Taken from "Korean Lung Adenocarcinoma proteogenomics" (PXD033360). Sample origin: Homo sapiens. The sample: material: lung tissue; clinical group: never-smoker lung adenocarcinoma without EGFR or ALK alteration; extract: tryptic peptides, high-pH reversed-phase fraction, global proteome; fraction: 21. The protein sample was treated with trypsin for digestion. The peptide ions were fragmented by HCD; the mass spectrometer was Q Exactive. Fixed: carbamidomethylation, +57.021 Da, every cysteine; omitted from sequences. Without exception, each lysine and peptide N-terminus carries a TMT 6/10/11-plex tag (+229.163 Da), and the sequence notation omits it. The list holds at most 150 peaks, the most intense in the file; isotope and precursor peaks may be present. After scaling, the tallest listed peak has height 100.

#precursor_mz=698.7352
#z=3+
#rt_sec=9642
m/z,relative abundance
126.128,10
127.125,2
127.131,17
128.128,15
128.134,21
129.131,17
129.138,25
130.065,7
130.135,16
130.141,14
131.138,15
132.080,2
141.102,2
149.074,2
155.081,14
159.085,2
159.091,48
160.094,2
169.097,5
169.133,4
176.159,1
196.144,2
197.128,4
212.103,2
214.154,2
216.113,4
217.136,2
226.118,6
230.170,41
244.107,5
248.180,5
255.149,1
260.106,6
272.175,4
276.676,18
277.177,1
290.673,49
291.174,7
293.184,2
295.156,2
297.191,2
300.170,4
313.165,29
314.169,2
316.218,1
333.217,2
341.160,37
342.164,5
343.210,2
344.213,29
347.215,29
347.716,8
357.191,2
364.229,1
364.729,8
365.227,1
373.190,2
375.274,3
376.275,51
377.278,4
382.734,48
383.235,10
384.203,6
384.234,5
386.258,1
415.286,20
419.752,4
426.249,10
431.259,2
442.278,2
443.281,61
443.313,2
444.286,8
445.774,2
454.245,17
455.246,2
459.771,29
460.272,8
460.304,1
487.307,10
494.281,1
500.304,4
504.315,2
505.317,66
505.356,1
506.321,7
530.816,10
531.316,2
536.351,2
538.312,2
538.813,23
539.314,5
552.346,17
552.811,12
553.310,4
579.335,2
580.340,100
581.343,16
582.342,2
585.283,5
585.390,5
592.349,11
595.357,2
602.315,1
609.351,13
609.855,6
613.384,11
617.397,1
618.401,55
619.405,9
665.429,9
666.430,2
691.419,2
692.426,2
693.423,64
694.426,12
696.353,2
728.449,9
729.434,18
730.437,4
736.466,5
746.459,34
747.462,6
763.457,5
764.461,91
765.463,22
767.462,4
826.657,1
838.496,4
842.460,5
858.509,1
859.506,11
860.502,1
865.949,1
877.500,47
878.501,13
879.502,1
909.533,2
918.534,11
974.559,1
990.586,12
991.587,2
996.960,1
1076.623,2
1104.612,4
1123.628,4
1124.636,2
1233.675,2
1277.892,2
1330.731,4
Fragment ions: y1 +K (376.275); y2 +E (505.317); y3 +L (618.401); y4 +Q (746.459); y5 +M (877.500); y6 +L (990.586); y8 +GW (1233.675); y9 +P (1330.731); b1 +N (344.213); b2 +V (443.281); b3 +H (580.340); b3^2+ (290.673); b4 +L (693.423); b4^2+ (347.215); b5 +A (764.461); b5^2+ (382.734); b6^2+ +P (431.259); b7 +G (918.534); b7^2+ (459.771); b8 +W (1104.612); b8^2+ (552.811); b9^2+ +L (609.351); y2-H2O (487.307); y4-H2O (728.449); y4-NH3 (729.434); y4-H2O^2+ (364.729); a1 (316.218); a2 (415.286); a3 (552.346); a4 (665.429); a5 (736.466); a8 (1076.623); internal AP-CO (141.102); internal PG (155.081); internal AP (169.097); internal GW-CO (216.113); internal APG (226.118); internal GW (244.107); internal MQ (260.106); internal WL-CO (272.175); internal WL (300.170); internal PGW (341.160); internal GWL (357.191); internal LMQ (373.190); internal PGWL (454.245); internal PGWLM (585.283); W immonium (159.091); intact tag (230.170); reporter (126.128); reporter (127.125); reporter (127.131); reporter (128.128); reporter (128.134); reporter (129.131); reporter (129.138); reporter (130.135); reporter (130.141); reporter (131.138); W immonium M+1 (160.094); b3^2+ M+1 (291.174); internal PGW M+1 (342.164); b4^2+ M+1 (347.716); y4-H2O^2+ M+1 (365.227); y1 M+1 (377.278); b5^2+ M+1 (383.235); b2 M+1 (444.286); internal PGWL M+1 (455.246); b7^2+ M+1 (460.272); y2 M+1 (506.321); b8^2+ M+1 (553.310); b3 M+1 (581.343); b3 M+2 (582.342); b9^2+ M+1 (609.855); y3 M+1 (619.405); a4 M+1 (666.430); b4 M+1 (694.426); y4-NH3 M+1 (730.437); y4 M+1 (747.462); b5 M+1 (765.463); y5 M+1 (878.501); y5 M+2 (879.502); y6 M+1 (991.587)
Call: NVHLAPGWLMQLEK, confident
PTMs: only the fixed ones
Chemical formula: C91[13C]8H158N22[15N]2O23S
Calculated mass: 2093.1861 Da
Mass error: -1.1 ppm
Backbone bonds with an ion: 13 of 13
Protein match: Cytoplasmic dynein 1 heavy chain 1 (DYNC1H1, Q14204)
Residues: 4098-4111
Taxon: Homo sapiens
Measured neutral mass: 2093.184 Da
Order taken from the database: none
Likely co-fragmented peptide: GVNLPGAAVDLPAVSEK (3+), giving b2 (386.258); b3 (500.304); y3 (592.349); b4 (613.384); y4 (691.419); b6 (767.462); b7 (838.496); y6 (859.506); b8 (909.533); b10 (1123.628)